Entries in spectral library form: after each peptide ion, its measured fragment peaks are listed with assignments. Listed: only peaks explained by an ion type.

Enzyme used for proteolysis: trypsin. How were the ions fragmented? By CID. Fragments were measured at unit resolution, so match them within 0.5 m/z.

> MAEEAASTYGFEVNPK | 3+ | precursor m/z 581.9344
229.24 10 y4 2+
244.25 29 y2
358.26 100 y3
359.41 23 y3 M+1
367.23 10 y6 2+
396.18 20 b8 2+
457.40 21 y4
506.61 46 b10 2+
568.41 24 y5-H2O
603.27 63 b6
644.61 19 b12 2+
693.80 58 b13 2+
733.56 43 y6
734.48 12 y6 M+1
790.36 35 y7
791.33 38 b8
953.43 13 y8
1158.65 12 b11
1287.45 21 b12
1288.54 13 b12 M+1
Assignment confidence: confident, 99%

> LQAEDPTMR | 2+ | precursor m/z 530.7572
225.26 6 b2-NH3
242.21 18 b2
313.31 7 b3
442.29 6 b4
443.19 1 b4 M+1
504.37 27 y4
505.42 5 y4 M+1
557.39 10 b5
558.43 2 b5 M+1
619.36 19 y5
620.40 2 y5 M+1
748.37 14 y6
749.42 3 y6 M+1
819.47 100 y7
820.55 27 y7 M+1
Assignment confidence: confident, 99%

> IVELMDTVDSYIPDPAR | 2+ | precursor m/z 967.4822
343.20 24 y3
555.32 100 y5
668.48 34 y6
901.38 11 b8 or y8-NH3
918.61 23 y8
1033.57 31 y9
1132.57 19 y10
1233.76 16 y11
1248.68 22 b11-H2O
1348.81 18 y12
1361.64 44 b12-H2O
1379.64 86 b12
1380.78 22 b12 M+1
Assignment confidence: confident, 99%